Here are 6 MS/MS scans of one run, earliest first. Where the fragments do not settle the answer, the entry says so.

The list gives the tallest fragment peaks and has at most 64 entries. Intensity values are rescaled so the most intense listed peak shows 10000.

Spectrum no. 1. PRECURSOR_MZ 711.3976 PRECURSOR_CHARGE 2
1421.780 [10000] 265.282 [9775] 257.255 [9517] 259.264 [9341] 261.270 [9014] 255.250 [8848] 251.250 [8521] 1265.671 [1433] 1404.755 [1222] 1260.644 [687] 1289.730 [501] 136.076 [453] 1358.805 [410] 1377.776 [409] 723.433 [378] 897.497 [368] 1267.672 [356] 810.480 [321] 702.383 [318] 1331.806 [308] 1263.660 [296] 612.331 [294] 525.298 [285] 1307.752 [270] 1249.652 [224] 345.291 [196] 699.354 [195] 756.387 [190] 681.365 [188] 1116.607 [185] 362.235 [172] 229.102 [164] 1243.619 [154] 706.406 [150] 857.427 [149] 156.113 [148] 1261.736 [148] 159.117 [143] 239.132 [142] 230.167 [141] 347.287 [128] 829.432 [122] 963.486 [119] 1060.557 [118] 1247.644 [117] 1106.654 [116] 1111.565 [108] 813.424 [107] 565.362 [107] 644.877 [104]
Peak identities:
* 565.362 = y2 +K[TMTpro]N
* 723.433 = y4 +GT
* 897.497 = y6 +SS
* 1060.557 = y7 +Y
* 362.235 = b1 +[TMTpro]-G
* 525.298 = b2 +Y
* 612.331 = b3 +S
* 699.354 = b4 +S
* 756.387 = b5 +G
* 857.427 = b6 +T
* 1289.730 = b7 +K[TMTpro]
* 706.406 = y4-NH3
* 829.432 = a6
* 1261.736 = a7
* 702.383 = precursor-H2O^2
* 1421.780 = precursor
* 136.076 = immonium Y
Call: [TMTpro]-GYSSGTK[TMTpro]N 0.90

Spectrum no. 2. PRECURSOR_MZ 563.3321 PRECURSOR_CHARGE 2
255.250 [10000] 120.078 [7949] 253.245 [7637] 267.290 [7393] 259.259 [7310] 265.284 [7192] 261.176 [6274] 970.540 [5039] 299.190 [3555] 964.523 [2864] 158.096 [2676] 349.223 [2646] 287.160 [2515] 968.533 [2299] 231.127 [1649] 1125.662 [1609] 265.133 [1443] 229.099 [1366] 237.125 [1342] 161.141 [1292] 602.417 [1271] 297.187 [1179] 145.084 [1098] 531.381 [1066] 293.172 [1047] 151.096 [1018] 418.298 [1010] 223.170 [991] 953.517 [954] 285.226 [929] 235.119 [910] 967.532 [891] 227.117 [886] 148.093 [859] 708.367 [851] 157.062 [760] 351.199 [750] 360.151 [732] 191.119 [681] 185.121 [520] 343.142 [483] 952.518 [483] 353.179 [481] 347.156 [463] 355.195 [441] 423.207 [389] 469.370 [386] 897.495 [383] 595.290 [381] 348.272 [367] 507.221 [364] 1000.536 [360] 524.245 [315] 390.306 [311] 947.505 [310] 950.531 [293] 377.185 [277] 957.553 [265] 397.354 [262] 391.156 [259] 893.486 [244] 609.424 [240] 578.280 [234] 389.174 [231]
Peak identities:
* 524.245 = y4
* 595.290 = y5 +A
* 708.367 = y6 +I
* 418.298 = b1 +[TMTpro]-I
* 531.381 = b2 +I
* 602.417 = b3 +A
* 360.151 = y3-NH3
* 507.221 = y4-NH3
* 390.306 = a1
* 1125.662 = precursor
* 120.078 = immonium F
Call: [TMTpro]-IIAFSDR 0.45

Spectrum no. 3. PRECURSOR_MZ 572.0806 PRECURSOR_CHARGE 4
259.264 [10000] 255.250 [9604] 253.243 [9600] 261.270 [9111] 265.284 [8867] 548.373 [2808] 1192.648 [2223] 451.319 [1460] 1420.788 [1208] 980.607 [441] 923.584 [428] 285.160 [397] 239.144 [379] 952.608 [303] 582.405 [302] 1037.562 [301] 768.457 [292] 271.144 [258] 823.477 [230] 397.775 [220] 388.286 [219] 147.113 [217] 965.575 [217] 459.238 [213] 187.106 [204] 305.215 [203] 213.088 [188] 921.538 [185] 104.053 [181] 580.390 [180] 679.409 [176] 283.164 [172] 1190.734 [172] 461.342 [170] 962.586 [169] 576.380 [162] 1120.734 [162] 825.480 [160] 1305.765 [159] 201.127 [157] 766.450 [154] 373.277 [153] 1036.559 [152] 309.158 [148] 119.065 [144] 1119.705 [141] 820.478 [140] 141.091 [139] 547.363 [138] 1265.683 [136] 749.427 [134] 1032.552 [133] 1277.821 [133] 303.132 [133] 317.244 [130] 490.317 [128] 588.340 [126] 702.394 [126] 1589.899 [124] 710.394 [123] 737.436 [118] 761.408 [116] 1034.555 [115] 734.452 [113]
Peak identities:
* 451.319 = y1 +K[TMTpro]
* 548.373 = y2 +P
* 679.409 = y3 +M
* 766.450 = y4 +S
* 397.775 = b2^2 +[TMTpro]-K[TMTpro]G
* 923.584 = b3 +E
* 980.607 = b4 +G
* 1305.765 = b7 +PDL
* 1420.788 = b8 +D
* 749.427 = y4-NH3
* 962.586 = b4-H2O
* 588.340 = b6-NH3^2
* 702.394 = b8-NH3^2
* 952.608 = a4
* 104.053 = immonium M
* 305.215 = tag ion
Call: [TMTpro]-K[TMTpro]GEGPDLDVSMPK[TMTpro] 0.90

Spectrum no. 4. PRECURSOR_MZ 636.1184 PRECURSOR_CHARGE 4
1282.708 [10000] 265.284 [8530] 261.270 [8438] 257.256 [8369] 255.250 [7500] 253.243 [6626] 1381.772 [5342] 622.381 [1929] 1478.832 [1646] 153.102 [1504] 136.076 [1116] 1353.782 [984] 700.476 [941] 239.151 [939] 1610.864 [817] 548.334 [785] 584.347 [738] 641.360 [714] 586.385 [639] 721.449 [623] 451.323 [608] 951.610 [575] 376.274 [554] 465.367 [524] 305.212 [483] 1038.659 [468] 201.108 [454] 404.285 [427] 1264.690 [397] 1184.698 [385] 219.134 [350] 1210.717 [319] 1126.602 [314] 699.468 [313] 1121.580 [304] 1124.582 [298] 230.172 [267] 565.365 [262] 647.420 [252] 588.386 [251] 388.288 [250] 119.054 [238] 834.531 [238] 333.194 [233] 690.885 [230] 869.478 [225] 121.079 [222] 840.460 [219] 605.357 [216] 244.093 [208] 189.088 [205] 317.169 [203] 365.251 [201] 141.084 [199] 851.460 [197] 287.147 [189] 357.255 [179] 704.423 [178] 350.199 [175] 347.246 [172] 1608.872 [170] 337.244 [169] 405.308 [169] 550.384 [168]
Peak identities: none
Call: unidentified

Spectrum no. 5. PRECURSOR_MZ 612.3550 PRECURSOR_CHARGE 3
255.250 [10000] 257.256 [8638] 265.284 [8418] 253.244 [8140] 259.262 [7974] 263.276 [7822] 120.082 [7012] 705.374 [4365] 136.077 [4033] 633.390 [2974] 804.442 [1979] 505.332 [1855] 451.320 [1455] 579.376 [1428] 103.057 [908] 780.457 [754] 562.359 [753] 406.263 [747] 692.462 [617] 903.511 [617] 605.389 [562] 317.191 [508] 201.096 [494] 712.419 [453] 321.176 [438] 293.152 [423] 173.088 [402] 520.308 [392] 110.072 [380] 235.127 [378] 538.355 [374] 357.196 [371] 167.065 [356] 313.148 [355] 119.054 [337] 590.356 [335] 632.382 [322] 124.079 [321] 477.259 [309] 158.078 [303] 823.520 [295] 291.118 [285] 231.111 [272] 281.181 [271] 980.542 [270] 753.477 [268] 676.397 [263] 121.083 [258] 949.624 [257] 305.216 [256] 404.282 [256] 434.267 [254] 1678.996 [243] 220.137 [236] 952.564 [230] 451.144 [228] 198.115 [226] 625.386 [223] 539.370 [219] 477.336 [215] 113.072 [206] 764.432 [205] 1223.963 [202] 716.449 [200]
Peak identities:
* 451.320 = y1 +K[TMTpro]
* 579.376 = y2 +Q
* 692.462 = y3 +I
* 406.263 = b1 +[TMTpro]-T
* 505.332 = b2 +V
* 633.390 = b3 +Q
* 780.457 = b4 +F
* 980.542 = b6 +AE
* 562.359 = y2-NH3
* 477.336 = a2
* 605.389 = a3
* 120.082 = immonium F
* 136.077 = immonium Y
* 305.216 = tag ion
Call: [TMTpro]-TVQFAEYIQK[TMTpro] 0.95

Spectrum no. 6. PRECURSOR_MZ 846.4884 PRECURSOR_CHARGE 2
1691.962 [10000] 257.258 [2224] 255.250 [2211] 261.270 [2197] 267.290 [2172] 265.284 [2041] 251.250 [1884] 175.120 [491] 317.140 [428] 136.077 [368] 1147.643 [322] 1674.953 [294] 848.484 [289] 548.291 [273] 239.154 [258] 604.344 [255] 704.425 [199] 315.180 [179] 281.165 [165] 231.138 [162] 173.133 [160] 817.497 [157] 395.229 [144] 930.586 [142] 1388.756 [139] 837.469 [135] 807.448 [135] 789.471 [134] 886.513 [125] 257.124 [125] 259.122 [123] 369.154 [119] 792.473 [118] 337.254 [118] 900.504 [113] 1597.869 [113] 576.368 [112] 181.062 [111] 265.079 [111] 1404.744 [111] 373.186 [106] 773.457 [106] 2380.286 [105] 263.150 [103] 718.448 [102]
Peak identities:
* 175.120 = y1 +R
* 548.291 = y4 +EIM
* 704.425 = b4
* 817.497 = b5 +L
* 930.586 = b6 +L
* 373.186 = y6-NH3^2
* 837.469 = precursor-H2O^2
* 1691.962 = precursor
Call: [TMTpro]-ATNILLVDEIMR 0.75

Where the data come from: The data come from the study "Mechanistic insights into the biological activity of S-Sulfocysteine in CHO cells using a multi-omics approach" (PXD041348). The analysed material came from Cricetulus griseus. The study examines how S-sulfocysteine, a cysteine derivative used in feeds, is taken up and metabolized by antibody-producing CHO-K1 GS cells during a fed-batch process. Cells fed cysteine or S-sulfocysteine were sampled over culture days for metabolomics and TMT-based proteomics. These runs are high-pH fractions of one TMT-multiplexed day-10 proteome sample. Experimental condition: run type: fraction series; strain: CHO-K1 GS; material: cells; extract: tryptic peptides, high pH reversed-phase fraction; fraction: fraction 3. Digestion enzyme: trypsin. Which instrument? timsTOF Pro.